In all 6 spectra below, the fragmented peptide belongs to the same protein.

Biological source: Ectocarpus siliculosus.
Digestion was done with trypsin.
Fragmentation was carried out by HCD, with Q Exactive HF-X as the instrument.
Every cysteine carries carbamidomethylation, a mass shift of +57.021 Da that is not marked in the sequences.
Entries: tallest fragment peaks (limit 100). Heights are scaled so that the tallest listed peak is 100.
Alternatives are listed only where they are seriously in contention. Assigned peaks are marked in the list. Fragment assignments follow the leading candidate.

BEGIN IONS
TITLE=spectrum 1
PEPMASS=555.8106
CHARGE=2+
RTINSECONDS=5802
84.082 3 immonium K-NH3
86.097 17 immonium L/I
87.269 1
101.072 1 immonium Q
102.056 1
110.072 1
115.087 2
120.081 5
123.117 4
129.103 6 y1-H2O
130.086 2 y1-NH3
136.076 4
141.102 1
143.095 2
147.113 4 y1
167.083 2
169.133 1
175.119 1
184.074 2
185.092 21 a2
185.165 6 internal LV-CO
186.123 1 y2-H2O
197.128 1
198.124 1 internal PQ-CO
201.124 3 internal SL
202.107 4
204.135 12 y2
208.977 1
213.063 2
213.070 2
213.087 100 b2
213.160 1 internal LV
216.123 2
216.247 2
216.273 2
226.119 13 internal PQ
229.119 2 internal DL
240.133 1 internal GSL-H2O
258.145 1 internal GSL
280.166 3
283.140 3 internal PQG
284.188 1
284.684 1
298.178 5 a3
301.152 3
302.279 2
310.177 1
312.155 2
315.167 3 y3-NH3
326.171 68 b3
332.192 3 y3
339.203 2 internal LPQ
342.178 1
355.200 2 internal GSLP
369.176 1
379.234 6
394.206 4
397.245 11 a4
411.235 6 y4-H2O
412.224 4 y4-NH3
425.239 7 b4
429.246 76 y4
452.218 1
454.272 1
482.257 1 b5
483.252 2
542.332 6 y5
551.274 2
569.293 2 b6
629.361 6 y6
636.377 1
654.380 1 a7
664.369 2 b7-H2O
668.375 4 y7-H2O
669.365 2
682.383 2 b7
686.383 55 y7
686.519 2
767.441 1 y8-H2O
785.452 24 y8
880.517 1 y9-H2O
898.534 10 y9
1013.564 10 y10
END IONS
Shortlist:
- PDLVGSLPQGK (high, 99%)

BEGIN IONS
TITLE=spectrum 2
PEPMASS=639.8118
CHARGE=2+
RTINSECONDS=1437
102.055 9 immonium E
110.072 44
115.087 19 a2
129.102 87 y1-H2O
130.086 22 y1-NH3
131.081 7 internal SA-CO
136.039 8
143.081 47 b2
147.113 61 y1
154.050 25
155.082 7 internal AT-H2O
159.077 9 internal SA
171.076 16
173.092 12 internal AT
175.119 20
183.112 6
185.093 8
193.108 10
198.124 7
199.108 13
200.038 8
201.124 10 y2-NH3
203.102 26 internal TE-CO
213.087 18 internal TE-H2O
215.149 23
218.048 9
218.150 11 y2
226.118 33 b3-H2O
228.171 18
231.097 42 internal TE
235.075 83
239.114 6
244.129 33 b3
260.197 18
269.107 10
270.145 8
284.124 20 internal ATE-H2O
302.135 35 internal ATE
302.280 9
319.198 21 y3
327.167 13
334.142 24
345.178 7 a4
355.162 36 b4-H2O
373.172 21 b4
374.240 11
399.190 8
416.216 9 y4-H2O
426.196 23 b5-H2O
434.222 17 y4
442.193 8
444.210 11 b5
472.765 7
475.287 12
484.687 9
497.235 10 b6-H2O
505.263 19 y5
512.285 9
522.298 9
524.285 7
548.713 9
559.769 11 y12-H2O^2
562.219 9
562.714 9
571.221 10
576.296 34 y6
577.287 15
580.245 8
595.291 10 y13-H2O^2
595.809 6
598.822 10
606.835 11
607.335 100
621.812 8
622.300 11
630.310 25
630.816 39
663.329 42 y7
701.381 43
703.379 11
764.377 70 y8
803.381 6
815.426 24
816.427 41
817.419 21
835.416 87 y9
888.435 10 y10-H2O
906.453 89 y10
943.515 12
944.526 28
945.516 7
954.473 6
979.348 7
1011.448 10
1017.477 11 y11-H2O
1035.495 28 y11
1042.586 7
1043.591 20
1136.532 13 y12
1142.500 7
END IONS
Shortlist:
- AATEAATSAADTAK (high, 99%)

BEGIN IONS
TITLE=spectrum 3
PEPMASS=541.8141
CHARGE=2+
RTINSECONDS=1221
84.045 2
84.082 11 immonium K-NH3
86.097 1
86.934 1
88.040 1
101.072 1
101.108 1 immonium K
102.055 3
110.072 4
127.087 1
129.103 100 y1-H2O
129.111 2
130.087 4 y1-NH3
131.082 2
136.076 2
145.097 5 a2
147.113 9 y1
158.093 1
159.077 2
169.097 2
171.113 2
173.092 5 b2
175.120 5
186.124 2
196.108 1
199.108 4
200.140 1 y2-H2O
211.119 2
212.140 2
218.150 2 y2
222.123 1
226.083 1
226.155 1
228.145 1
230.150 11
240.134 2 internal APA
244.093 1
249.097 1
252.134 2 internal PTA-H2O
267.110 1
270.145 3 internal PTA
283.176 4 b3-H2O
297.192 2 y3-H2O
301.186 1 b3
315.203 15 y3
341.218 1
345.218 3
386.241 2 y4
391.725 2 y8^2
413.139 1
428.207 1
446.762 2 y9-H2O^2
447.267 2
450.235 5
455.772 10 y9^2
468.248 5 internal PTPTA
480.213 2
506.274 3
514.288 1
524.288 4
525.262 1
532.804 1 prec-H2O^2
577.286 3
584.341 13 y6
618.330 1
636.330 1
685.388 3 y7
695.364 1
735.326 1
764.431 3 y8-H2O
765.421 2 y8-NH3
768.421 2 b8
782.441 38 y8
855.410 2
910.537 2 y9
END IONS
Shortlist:
- ATKPTPTAPAK (high, 99%)

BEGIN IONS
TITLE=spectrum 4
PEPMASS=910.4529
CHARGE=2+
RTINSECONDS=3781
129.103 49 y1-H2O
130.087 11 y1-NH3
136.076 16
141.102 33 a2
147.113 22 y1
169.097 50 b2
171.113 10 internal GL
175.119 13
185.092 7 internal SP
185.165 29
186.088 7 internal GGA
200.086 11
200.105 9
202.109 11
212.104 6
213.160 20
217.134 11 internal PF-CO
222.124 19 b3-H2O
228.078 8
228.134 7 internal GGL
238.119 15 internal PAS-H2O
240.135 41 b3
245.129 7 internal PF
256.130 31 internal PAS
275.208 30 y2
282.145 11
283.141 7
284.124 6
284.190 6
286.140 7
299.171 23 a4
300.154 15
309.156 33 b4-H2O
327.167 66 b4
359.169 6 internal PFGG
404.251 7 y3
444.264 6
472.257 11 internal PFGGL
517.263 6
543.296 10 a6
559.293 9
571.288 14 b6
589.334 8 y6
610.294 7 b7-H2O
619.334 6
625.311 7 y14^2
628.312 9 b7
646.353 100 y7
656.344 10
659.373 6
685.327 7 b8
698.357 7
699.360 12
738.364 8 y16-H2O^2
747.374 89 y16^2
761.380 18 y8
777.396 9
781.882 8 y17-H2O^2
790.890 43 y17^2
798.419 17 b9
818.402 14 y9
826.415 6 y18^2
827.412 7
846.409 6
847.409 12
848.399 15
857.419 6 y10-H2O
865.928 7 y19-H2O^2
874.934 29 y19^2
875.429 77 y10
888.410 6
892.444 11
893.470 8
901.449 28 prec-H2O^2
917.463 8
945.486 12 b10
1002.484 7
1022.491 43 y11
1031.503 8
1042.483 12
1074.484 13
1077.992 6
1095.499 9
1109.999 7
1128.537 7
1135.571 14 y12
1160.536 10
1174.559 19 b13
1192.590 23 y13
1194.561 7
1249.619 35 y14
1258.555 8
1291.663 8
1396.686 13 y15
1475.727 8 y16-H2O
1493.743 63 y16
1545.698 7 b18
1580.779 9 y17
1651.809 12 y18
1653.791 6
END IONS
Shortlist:
- APASPFGGLFGGN[+0.9840]GGGAEKK (high, 99%)

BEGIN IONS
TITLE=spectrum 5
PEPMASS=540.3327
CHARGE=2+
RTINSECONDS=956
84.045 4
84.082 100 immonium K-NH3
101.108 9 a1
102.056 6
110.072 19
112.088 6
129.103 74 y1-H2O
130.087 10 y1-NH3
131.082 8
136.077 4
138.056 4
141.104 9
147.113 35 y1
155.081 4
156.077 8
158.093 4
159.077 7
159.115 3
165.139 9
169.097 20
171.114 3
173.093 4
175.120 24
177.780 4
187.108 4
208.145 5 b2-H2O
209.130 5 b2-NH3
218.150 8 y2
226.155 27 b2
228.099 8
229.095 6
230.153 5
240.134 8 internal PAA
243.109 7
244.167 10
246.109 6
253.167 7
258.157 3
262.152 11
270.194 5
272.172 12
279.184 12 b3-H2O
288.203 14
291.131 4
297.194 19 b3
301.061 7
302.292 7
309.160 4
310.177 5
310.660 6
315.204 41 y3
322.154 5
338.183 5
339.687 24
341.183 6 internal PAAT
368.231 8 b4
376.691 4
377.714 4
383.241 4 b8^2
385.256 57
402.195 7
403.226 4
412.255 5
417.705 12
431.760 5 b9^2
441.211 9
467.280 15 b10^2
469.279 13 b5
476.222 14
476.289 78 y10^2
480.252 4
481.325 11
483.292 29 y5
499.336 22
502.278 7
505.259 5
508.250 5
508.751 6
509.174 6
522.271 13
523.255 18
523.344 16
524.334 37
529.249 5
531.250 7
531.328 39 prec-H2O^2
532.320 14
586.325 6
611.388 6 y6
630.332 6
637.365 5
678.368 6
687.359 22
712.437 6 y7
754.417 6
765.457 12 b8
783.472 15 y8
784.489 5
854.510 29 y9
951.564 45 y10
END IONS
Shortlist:
- KPAATKPAPAK (high, 99%)

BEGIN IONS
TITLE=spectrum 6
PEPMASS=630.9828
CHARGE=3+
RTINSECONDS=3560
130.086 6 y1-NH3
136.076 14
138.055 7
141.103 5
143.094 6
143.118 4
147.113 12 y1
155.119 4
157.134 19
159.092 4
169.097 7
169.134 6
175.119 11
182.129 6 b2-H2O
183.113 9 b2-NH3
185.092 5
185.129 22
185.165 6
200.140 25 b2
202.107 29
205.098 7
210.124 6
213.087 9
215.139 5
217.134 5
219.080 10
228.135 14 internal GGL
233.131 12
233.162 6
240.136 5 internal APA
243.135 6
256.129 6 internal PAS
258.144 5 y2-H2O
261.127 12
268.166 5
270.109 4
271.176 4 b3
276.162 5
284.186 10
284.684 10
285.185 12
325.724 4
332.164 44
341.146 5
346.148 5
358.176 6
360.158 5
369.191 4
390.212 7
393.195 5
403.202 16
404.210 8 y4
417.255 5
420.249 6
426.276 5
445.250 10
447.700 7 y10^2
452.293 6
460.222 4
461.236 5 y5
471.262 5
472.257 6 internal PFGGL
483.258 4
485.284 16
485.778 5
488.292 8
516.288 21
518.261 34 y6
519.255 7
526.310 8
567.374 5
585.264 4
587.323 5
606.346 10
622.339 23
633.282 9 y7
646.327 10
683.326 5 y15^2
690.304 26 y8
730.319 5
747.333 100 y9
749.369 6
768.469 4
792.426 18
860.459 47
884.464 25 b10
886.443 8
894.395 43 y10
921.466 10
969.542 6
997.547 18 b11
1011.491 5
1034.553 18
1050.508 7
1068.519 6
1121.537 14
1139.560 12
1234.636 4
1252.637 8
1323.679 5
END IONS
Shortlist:
- AKAPASPFGGLFGGN[+0.9840]GGGAEK (high, 99%)

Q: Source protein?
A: Uncharacterized protein (Esi_0283_0013, D8LK88).

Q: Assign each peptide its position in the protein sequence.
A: AATEAATSAADTAK (390-403), KPAATKPAPAK (512-522), ATKPTPTAPAK (619-629), AKAPASPFGGLFGGNGGGAEK (693-713), APASPFGGLFGGNGGGAEKK (695-714), PDLVGSLPQGK (880-890).

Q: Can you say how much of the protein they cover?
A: 69 out of 902 residues (8%).